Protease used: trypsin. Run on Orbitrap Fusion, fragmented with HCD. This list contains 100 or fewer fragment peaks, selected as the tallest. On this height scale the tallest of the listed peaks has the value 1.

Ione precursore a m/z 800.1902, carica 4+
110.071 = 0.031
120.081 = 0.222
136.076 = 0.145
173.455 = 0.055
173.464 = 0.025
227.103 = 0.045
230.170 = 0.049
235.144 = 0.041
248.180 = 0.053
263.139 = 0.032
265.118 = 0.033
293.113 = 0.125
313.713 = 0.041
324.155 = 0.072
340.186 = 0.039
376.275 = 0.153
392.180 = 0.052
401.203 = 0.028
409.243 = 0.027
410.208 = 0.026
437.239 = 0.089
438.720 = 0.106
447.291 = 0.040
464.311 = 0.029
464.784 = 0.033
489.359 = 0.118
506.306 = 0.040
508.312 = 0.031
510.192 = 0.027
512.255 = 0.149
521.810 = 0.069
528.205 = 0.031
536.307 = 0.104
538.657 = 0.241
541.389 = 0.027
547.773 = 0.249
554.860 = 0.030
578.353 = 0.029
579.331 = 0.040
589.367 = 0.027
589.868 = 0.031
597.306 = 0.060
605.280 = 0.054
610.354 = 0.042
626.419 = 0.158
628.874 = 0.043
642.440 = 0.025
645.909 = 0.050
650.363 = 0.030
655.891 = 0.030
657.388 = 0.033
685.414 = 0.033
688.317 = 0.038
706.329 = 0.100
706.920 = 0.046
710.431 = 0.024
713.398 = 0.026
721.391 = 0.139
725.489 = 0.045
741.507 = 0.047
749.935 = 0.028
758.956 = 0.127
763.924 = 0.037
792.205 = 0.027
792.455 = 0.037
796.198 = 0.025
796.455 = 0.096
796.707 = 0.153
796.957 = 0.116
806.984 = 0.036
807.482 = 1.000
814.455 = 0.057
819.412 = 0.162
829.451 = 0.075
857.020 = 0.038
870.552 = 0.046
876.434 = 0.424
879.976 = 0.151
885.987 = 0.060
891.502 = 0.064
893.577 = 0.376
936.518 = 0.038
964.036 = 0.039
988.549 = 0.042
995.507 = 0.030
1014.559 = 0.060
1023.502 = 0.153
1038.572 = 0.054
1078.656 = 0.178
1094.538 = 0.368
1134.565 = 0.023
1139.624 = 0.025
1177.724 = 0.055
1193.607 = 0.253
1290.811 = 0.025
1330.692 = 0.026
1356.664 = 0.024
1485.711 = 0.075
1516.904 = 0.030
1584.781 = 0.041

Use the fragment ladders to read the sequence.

Precursor m/z 800.1902, charge 4+, neutral mass 3196.732 Da.

y series | from C-terminus | start H2O + H+ (19.018):
y1 376.275: +357.257 = K(+229.16)
y2 489.359: +113.084 = L/I
y3 626.419: +137.060 = H
y4 725.489: +99.070 = V
y6 893.577: +168.088 = possibly A + P
y8 1078.656: +185.079 = possibly A + N, or G + Q
y9 1177.724: +99.068 = V
y10 1290.811: +113.087 = L/I
y12 1516.904: +226.093 = possibly E + P
Between the last y ion and the whole peptide (MH+): 1680.83 = a gap of unknown composition

b series, reading in from the N-terminus, initial value a proton (1.007):
b ion 605.280: +604.273 = a gap of unknown composition
b ion 706.329: +101.049 = T
b ion 819.412: +113.083 = L/I
b ion 876.434: +57.022 = G
b ion 1023.502: +147.068 = F
b ion 1094.538: +71.036 = A
b ion 1193.607: +99.069 = V
b ion 1356.664: +163.057 = Y
b ion 1485.711: +129.047 = E
b ion 1584.781: +99.070 = V

Joining the ladders at b 1584.781 and y 1516.904: 97.06 = P

These singly charged ions give only part of the sequence: <604.273>TLGFAVYEVP<226.093>LV<185.079><168.088>VHLK(tmt). L = Leu or Ile.

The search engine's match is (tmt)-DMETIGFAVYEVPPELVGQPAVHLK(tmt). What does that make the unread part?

Gap 604.273 -> (tmt)-DME (604.273)
Gap 226.093 -> PE (226.095)
Gap 185.079 -> GQ (185.080)
Gap 168.088 -> PA (168.090)
Total: 3196.725 Da calculated, 3196.732 Da from the precursor.

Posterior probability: 99%
Annotated peaks: 807.482 y13++ | 876.434 b6 | 893.577 y6 | 1094.538 b8 | 1193.607 b9 | 538.657 y13+++ | 120.081 imm. F | 1078.656 y8 | 819.412 b5 | 626.419 y3 | 1023.502 b7 | 376.275 y1 | 136.076 imm. Y | 758.956 y12++ | 293.113 int. YE | 489.359 y2 | 536.307 int. PPELV | 706.329 b4 | 437.239 int. PPEL | 1485.711 b11 | 324.155 int. PPE | 1177.724 y9 | 605.280 b3 | 392.180 int. VYE | 645.909 y10++ | 230.170 tag ion | 227.103 int. PE | 725.489 y4 | 1584.781 b12 | 235.144 int. VY-CO | 313.713 y3++ | 506.306 y12+++ | 447.291 y6++ | 340.186 int. PEL | 857.020 y14++ | 688.317 b4-H2O | 265.118 int. YE-CO | 263.139 int. VY | 589.868 y9++ 13C | 110.071 imm. H | 1516.904 y12 | 995.507 a7 | 401.203 int. ETIG | 589.367 y9++ | 1290.811 y10 | 1356.664 b10 | 710.431 y11++